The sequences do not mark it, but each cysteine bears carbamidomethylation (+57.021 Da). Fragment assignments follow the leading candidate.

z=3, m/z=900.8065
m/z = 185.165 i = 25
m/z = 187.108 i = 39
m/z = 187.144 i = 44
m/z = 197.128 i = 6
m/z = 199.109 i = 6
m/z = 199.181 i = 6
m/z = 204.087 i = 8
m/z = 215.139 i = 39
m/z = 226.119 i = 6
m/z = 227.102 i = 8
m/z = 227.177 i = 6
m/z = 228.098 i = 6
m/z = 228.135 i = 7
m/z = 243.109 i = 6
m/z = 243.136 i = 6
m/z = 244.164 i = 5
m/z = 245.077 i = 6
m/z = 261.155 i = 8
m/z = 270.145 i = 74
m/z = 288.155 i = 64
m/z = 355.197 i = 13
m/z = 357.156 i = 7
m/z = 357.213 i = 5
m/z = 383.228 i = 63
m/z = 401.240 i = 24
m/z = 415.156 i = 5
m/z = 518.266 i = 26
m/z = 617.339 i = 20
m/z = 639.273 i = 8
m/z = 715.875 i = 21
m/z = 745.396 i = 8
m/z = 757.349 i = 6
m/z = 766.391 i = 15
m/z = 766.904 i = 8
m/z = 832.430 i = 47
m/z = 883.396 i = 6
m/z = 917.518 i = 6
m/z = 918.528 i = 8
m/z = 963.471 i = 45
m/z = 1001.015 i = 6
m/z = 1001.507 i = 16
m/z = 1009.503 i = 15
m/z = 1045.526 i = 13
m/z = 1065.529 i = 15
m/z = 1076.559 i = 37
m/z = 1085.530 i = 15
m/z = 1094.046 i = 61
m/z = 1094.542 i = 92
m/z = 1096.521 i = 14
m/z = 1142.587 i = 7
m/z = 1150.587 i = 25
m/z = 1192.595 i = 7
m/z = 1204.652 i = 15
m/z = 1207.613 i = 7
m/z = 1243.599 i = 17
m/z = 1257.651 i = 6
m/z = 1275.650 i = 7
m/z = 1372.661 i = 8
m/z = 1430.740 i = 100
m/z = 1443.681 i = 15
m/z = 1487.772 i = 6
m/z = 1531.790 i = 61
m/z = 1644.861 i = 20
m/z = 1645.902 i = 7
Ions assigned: 518.27: y5; 617.34: y6; 745.40: y7; 832.43: y8; 963.47: y9; 1076.56: y10; 1204.65: y11; 1430.74: y13; 715.88: y13^2+; 1531.79: y14; 766.39: y14^2+; 1644.86: y15; 1001.02: y18^2+; 1065.53: y19^2+; 1094.05: y20^2+; 1150.59: y21^2+; 1257.65: y23^2+; 187.11: b2; 288.16: b3; 401.24: b4; 1085.53: y20-17^2+; 270.15: b3-18; 383.23: b4-18; 187.14: internal TL-28; 197.13: internal TL-18; 199.11: internal TP; 199.18: internal LL-28; 215.14: internal TL; 227.10: internal PE; 227.18: internal LL; 228.14: internal QV; 243.11: internal NQ; 355.20: internal PEK; 415.16: internal GENN; 1094.54: y20^2+ M+1
Candidate: SVTLLGENNQITPEKLMSQVSNAAR
Confidence: confident
Mods: none
Theoretical neutral mass: 2699.3912 Da
Precursor error: +2.4 ppm
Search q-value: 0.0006
Protein: Alpha-2-macroglobulin (DPMN_107739, A0A9D4K7I7)
Species: Dreissena polymorpha
Measured neutral mass: 2699.398 Da
Order taken from the database: S1-V2, N8-Q10, P13-E14, S21-R25

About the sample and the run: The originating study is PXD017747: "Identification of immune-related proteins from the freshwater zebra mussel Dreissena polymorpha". The sample was sourced from Dreissena polymorpha. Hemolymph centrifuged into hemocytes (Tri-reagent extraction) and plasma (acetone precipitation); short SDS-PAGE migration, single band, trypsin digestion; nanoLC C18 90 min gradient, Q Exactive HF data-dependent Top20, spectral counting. enzyme=trypsin. The experiment used Q Exactive HF as its mass spectrometer.